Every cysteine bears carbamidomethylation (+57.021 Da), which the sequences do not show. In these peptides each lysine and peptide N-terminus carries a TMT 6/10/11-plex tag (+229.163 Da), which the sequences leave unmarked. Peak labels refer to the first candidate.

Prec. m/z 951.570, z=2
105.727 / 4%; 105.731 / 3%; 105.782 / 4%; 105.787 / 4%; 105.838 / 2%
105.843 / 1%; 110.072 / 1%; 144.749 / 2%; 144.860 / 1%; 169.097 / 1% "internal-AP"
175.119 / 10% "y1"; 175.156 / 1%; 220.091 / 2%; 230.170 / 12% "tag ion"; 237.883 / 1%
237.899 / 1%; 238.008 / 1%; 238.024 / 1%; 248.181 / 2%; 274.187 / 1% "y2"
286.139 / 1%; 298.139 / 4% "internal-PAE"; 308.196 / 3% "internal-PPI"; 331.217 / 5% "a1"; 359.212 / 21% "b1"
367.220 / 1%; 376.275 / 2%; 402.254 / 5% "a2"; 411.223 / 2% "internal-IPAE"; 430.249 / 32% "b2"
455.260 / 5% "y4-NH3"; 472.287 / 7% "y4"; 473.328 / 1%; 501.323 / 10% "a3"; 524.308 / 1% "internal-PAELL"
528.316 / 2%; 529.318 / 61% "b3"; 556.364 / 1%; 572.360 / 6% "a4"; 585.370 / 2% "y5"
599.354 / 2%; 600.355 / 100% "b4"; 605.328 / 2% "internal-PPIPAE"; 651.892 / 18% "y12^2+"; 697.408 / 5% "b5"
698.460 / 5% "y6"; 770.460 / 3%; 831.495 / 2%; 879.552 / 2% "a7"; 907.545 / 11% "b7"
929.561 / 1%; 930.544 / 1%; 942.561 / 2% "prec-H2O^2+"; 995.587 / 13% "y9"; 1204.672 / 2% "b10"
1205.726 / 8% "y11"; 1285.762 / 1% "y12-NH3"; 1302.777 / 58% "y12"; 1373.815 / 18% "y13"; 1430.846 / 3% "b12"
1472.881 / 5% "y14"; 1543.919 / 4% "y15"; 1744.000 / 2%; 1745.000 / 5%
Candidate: EAVAPPIPAELLPTVR (0.99)
Monoisotopic mass: 1901.1189 Da
From protein: HPF/RaiA family ribosome-associated protein (DQK91_18340, A0A6P1ZBH0)
Position in protein: 76-91
Protein's organism: Oceanidesulfovibrio marinus
Precursor neutral mass: 1901.125 Da

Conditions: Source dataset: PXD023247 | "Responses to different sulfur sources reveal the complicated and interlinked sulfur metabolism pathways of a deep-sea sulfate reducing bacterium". The sample analysed here came from Oceanidesulfovibrio marinus. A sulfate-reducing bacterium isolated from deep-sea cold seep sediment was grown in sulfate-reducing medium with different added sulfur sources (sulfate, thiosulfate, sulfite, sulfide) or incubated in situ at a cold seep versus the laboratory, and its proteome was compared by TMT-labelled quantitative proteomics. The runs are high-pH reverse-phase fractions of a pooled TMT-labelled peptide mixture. Sample conditions: run type: fraction series; strain: CS1; material: cells. enzyme=trypsin. The instrument was Q Exactive Plus, and the fragmentation method was HCD.